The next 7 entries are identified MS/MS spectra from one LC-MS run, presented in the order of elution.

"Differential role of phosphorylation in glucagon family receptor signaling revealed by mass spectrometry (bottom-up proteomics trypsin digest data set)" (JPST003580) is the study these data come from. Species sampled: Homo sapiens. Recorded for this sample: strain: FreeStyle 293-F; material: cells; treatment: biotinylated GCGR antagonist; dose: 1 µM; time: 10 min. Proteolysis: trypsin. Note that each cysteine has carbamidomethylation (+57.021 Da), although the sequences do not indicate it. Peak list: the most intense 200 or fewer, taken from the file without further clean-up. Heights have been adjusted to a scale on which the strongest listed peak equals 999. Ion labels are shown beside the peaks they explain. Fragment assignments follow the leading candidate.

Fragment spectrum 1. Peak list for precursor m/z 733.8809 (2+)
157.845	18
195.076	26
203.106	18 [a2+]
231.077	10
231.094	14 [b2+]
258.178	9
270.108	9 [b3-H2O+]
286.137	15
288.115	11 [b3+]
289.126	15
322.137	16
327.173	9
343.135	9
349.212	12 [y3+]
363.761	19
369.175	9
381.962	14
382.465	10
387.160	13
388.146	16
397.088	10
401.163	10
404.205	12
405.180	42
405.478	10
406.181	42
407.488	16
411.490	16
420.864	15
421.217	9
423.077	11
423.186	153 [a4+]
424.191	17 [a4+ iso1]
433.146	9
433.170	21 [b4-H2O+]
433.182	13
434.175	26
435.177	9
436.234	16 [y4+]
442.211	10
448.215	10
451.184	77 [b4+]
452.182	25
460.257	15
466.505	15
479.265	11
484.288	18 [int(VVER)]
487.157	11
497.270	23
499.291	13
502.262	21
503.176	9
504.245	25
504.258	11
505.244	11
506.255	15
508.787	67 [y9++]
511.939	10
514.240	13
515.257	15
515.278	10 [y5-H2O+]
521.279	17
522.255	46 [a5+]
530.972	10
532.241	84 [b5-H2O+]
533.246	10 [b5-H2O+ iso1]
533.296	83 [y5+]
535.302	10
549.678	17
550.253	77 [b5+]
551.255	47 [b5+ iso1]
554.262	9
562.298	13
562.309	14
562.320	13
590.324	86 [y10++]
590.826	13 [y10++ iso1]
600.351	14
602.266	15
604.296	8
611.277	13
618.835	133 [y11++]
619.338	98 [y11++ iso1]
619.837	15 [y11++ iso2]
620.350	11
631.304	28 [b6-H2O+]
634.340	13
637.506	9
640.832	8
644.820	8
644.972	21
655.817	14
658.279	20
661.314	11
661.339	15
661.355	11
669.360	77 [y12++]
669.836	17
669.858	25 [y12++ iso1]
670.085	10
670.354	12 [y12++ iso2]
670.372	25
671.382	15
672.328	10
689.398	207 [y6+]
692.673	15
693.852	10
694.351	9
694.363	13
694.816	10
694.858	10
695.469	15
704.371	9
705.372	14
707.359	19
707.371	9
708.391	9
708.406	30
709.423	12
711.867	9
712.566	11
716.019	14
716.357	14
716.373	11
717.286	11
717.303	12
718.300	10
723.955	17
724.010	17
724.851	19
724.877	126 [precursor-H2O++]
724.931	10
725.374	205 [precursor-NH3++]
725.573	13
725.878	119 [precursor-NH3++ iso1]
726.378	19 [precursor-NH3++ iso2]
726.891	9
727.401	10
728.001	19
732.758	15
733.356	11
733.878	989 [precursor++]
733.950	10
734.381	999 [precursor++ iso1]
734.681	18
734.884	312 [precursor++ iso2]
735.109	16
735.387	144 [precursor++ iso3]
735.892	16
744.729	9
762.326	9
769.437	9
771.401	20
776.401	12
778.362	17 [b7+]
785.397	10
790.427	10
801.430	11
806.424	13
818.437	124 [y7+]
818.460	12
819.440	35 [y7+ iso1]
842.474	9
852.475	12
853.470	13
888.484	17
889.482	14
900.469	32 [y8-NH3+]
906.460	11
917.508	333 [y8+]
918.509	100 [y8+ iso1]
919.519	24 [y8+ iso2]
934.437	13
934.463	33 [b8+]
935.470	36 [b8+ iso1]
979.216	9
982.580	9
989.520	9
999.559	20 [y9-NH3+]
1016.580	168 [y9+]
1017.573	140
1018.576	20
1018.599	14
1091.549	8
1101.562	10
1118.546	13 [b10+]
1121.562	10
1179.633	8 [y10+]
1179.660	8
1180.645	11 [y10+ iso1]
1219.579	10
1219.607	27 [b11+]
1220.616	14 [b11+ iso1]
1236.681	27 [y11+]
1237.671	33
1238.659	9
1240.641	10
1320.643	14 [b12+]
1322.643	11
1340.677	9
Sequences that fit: {"ETGYVVERPSTTK": 0.99}
Bonds covered: 12 of 12; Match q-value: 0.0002; Measured neutral mass: 1465.747 Da

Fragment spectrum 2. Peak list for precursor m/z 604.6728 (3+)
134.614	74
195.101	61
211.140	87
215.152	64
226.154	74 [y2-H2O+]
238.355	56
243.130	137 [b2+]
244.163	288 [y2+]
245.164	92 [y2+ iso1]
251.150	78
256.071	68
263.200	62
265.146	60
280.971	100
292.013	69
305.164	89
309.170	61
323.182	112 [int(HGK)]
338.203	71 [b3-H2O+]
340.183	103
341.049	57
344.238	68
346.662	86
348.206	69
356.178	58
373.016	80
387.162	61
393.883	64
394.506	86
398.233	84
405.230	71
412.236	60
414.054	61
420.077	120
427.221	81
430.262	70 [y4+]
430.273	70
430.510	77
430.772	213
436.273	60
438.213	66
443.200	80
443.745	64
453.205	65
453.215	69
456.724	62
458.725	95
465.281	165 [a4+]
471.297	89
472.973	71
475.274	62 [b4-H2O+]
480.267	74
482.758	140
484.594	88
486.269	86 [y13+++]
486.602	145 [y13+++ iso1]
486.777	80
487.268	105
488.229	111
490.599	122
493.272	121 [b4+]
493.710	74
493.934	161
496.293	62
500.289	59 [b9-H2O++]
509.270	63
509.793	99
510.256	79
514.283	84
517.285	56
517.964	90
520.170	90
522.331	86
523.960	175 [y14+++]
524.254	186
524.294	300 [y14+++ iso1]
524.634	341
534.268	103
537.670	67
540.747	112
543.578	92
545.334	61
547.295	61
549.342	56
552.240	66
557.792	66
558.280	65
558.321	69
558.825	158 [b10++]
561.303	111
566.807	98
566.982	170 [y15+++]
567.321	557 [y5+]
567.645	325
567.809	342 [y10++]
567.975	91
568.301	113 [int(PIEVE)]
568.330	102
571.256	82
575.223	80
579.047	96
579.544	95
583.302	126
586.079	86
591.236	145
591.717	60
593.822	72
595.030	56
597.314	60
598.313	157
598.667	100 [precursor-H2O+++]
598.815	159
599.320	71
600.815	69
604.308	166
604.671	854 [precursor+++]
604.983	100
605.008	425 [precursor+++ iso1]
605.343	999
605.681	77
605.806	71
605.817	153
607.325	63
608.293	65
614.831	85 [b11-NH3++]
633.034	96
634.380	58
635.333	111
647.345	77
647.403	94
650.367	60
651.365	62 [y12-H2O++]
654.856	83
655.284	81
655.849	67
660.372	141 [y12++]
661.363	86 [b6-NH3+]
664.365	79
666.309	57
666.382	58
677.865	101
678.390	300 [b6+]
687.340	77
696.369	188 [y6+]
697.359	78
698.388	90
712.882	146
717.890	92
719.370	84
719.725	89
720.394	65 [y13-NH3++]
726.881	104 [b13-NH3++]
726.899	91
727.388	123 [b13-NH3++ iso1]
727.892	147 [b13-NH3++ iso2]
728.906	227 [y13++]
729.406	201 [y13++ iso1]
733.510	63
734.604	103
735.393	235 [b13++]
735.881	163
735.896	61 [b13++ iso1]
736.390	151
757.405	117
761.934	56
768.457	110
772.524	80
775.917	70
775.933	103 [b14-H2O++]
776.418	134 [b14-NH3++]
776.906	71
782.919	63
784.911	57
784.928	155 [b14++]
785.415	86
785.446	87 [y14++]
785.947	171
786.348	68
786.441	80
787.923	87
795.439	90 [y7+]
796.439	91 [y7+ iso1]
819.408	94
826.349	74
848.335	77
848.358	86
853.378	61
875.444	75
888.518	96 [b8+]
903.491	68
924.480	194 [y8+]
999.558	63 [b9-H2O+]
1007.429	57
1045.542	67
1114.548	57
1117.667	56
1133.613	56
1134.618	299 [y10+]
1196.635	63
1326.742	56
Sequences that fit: {"IELHGKPIEVEHSVPK": 0.99}
Bonds covered: 12 of 15; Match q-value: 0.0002; Measured neutral mass: 1810.997 Da

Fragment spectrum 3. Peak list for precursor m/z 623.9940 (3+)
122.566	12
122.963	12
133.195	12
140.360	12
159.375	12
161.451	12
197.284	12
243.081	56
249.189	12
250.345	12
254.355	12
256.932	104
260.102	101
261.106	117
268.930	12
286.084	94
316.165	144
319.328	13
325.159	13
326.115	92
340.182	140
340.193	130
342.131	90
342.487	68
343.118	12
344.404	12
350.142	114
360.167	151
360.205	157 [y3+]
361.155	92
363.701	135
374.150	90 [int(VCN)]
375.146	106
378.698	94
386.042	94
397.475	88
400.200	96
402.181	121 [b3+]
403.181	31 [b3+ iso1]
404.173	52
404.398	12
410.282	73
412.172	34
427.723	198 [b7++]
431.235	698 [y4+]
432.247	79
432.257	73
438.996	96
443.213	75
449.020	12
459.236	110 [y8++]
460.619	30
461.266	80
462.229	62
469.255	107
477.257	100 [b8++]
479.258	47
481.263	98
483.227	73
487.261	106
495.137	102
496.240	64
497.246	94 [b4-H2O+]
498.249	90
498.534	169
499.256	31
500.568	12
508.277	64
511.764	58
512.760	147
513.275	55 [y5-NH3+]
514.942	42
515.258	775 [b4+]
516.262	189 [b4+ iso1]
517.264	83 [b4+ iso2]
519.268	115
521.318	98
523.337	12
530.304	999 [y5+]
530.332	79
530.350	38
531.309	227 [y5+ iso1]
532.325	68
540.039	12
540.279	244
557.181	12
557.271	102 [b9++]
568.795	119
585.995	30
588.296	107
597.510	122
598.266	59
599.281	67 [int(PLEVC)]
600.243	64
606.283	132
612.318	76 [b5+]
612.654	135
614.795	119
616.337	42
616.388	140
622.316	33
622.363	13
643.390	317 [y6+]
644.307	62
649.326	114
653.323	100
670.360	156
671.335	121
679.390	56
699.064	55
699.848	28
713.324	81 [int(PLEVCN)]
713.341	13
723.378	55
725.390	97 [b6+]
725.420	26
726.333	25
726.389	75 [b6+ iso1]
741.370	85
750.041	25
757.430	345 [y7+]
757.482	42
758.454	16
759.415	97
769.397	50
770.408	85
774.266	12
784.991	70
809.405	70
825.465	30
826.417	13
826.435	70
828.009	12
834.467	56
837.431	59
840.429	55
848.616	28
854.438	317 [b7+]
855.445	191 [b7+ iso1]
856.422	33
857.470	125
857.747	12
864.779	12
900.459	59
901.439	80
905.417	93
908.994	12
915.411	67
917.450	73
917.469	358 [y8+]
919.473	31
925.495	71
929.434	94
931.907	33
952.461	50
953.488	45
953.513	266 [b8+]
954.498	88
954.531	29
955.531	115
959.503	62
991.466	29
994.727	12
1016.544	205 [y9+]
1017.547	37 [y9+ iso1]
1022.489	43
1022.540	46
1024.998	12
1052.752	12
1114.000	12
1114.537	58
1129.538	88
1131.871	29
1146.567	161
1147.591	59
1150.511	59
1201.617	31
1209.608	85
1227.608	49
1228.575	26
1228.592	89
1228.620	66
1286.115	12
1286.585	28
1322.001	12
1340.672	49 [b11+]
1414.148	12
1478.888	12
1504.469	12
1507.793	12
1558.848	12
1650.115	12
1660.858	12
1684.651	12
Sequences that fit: {"HTYLPLEVCNIVAGQR": 0.99}
Bonds covered: 11 of 15; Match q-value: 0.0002; Measured neutral mass: 1868.960 Da

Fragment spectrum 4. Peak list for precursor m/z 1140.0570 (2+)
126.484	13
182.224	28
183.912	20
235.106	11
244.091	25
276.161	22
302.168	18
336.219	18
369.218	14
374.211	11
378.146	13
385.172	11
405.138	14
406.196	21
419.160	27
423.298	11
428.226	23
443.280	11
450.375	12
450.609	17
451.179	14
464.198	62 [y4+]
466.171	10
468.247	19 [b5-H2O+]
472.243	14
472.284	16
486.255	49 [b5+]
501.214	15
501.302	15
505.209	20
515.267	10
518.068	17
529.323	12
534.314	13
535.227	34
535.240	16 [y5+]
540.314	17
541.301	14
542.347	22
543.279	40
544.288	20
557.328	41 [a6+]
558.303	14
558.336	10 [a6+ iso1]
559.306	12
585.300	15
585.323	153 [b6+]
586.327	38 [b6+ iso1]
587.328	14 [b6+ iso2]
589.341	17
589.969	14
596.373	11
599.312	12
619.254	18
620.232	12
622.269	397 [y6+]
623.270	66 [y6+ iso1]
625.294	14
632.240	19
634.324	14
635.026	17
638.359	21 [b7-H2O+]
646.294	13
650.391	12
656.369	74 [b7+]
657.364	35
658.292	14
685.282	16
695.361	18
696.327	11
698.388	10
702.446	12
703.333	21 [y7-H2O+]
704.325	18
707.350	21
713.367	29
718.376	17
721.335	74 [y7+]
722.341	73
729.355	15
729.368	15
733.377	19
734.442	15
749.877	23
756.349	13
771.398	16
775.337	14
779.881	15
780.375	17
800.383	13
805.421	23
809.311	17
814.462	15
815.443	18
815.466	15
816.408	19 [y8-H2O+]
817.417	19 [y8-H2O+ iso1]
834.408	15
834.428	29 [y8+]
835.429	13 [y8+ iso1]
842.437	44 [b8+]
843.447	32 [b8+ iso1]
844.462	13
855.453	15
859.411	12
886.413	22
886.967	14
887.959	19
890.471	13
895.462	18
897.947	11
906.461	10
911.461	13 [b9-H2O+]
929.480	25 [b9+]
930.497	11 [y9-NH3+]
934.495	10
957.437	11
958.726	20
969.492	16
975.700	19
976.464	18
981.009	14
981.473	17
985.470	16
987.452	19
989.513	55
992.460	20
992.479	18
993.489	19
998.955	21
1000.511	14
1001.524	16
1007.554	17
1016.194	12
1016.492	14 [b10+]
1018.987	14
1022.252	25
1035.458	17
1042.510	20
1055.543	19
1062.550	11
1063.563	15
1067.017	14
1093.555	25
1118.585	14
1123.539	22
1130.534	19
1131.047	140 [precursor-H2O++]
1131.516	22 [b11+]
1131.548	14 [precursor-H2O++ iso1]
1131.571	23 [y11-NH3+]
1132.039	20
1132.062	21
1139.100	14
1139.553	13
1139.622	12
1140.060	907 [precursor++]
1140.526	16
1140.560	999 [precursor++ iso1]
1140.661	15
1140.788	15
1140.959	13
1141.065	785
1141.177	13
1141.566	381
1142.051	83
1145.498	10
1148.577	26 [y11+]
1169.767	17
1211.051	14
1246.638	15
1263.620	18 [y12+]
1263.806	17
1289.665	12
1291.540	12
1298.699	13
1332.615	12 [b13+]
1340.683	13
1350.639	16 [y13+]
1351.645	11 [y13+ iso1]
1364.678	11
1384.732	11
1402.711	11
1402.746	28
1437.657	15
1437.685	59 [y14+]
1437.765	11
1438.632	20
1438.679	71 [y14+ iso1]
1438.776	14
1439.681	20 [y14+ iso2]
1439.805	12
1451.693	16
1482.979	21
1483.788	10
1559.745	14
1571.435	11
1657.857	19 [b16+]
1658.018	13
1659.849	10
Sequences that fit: {"LGISDVAWSSDSNLLVSASDDK": 0.99}
Bonds covered: 13 of 21; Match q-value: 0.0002; Measured neutral mass: 2278.099 Da

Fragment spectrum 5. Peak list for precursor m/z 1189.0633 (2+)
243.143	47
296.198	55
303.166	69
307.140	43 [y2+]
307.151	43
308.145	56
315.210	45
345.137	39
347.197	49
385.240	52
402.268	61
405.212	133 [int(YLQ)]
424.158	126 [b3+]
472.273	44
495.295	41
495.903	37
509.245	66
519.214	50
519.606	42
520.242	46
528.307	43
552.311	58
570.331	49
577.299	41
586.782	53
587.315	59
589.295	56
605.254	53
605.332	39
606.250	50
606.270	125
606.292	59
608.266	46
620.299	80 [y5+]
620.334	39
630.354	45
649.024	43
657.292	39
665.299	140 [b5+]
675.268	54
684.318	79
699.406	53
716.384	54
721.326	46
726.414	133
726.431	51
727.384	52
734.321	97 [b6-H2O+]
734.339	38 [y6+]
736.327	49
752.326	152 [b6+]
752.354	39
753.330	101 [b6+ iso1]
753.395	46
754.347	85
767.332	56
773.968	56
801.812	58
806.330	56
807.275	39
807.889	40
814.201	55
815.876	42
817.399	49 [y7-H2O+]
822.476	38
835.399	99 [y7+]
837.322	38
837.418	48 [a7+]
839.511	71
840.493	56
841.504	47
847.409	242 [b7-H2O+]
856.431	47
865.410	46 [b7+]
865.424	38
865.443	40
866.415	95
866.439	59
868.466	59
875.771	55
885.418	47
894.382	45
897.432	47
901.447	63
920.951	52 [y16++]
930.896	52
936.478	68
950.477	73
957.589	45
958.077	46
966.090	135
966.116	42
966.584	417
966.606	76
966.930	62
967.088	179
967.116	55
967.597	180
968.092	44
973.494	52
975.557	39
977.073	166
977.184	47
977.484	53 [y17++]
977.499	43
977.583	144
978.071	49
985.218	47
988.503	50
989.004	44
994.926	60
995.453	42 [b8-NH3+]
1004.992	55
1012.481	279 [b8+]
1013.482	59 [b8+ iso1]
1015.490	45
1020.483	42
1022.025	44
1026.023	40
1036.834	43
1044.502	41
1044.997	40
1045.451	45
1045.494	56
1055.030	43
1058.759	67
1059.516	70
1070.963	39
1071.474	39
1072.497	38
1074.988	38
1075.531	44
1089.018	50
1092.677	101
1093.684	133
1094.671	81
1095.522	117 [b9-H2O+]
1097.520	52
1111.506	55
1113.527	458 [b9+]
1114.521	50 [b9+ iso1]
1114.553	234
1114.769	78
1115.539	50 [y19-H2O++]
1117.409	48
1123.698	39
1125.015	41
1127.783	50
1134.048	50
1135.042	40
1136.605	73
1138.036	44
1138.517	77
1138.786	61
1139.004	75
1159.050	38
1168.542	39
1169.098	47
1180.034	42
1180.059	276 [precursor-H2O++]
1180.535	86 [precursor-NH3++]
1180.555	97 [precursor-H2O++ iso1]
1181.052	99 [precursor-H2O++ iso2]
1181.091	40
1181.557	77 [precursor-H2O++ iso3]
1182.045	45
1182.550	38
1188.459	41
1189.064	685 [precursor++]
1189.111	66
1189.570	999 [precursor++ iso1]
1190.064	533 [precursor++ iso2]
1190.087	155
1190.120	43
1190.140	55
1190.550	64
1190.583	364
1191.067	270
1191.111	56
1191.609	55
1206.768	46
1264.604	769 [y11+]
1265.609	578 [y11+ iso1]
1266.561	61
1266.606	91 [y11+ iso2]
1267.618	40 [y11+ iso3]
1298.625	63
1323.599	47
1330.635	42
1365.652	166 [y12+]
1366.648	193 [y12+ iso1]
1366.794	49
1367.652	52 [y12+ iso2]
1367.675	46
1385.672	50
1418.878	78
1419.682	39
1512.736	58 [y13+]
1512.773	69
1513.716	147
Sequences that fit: {"EMYLQSLFTPGQFTNEALCK": 0.90}
Bonds covered: 11 of 19; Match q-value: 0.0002; Measured neutral mass: 2376.112 Da

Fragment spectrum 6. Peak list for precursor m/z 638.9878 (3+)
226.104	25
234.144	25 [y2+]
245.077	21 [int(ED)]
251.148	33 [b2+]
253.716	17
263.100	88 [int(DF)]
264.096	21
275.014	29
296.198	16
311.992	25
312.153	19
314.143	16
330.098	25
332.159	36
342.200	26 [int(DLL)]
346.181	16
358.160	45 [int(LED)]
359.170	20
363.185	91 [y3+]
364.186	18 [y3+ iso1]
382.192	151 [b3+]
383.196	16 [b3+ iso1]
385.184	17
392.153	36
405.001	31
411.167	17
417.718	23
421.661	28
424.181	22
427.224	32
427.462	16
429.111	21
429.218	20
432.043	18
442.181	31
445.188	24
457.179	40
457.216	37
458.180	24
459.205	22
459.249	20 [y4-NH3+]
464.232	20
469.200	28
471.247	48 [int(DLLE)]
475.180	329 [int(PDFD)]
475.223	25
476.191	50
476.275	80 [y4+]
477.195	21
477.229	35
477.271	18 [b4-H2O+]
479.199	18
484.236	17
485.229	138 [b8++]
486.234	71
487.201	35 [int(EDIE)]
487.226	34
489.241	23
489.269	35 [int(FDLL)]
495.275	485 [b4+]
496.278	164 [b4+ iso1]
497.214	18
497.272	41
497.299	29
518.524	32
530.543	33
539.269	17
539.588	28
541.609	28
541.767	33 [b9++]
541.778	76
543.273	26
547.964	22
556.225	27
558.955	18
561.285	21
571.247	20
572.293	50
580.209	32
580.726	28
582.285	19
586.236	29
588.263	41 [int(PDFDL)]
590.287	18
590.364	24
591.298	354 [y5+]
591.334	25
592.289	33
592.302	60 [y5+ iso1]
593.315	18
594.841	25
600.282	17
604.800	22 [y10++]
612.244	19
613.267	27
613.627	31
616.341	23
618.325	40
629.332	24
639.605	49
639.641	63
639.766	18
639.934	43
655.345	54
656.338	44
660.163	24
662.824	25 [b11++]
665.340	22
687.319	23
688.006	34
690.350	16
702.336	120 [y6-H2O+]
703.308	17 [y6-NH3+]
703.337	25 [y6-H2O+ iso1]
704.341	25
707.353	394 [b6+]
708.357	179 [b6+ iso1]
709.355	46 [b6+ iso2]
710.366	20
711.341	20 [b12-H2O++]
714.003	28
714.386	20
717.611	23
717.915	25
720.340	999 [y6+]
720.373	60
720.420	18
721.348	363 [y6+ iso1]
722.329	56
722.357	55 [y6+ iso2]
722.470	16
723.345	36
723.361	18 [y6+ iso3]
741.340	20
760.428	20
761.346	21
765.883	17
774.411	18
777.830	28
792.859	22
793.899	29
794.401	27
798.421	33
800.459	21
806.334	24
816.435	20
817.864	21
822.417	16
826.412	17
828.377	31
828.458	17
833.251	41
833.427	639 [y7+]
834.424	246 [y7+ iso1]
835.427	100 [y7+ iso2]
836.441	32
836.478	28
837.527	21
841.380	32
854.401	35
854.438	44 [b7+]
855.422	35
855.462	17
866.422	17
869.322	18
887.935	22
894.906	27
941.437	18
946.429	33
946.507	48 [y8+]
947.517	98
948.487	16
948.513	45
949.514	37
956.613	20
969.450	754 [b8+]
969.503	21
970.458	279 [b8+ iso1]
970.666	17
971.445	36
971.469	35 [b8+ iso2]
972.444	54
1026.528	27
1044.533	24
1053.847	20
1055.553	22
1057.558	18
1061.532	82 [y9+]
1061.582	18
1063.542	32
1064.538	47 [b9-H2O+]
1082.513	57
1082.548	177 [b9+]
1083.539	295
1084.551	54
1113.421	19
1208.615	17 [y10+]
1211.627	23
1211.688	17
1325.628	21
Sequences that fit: {"HLMLPDFDLLEDIESK": 0.99}
Bonds covered: 12 of 15; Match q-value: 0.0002; Measured neutral mass: 1913.942 Da

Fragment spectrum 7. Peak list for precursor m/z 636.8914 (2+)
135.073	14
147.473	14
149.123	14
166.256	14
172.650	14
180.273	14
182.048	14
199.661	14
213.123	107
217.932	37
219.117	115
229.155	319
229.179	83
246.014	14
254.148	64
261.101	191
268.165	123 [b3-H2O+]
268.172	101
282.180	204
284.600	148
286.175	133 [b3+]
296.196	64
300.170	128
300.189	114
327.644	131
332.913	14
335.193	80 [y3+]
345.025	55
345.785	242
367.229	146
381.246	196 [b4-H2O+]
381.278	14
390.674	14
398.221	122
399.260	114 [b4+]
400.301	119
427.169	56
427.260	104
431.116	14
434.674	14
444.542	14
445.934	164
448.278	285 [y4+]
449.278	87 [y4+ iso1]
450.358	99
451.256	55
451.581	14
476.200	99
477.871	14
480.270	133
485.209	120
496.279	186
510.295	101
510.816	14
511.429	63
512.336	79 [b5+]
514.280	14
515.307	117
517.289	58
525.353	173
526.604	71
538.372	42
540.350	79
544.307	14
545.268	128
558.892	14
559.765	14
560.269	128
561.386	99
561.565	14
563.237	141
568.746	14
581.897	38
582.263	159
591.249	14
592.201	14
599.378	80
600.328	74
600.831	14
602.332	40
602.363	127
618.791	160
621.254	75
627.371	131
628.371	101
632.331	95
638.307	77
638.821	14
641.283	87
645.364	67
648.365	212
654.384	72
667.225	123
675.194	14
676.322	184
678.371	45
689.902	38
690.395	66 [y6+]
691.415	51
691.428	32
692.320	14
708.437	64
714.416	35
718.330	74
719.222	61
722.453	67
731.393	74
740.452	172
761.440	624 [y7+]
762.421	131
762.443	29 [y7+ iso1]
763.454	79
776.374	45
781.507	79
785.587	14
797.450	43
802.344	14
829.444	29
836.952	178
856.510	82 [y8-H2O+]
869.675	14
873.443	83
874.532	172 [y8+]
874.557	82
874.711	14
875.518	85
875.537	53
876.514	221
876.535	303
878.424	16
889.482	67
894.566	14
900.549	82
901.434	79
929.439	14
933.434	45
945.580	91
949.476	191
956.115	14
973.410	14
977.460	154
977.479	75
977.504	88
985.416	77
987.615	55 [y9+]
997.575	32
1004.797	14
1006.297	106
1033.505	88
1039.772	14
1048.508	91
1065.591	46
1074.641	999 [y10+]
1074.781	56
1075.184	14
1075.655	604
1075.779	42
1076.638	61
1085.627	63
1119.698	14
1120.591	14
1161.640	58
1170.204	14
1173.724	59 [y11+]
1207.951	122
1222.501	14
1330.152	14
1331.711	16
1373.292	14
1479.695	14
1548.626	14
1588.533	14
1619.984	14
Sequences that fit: {"VVSIIAELLSTK": 0.99}
Bonds covered: 8 of 11; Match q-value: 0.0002; Measured neutral mass: 1271.768 Da